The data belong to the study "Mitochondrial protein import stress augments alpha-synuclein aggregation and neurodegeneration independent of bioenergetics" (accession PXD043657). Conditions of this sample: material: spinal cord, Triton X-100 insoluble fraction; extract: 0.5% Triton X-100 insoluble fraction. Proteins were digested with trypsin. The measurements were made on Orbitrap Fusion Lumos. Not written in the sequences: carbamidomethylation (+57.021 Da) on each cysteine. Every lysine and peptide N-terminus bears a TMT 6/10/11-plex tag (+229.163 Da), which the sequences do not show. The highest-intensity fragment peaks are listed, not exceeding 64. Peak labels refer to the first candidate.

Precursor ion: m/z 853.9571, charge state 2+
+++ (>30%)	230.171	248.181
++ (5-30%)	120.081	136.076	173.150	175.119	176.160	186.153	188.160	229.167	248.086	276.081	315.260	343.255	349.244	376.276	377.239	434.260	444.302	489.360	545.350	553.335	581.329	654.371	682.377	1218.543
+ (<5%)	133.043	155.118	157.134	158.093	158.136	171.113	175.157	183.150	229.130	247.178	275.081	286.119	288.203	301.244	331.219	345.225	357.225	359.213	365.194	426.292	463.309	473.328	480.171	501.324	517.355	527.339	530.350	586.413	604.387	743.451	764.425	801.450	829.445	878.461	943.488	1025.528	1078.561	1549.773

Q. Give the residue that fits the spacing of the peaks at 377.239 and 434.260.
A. A difference of 57.021 is observed; it matches glycine (G), residue mass 57.021.

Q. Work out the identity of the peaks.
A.
120.081 F immonium
133.043 C(cam) immonium
230.171 tag ion
349.244 a1
376.276 y1
377.239 b1
434.260 b2
489.360 y2
553.335 a3
581.329 b3
604.387 y3
682.377 b4
764.425 y4
801.450 a5
829.445 b5
878.461 y5
943.488 b6
1025.528 y6
1218.543 b8

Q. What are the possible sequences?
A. FGFTFNCDIK
Assignment confidence: near certain, 99%

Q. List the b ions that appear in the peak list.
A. b1, b2, b3, b4, b5, b6 and b8.

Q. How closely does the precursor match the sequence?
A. Computed m/z 853.9525, giving +5.4 ppm error.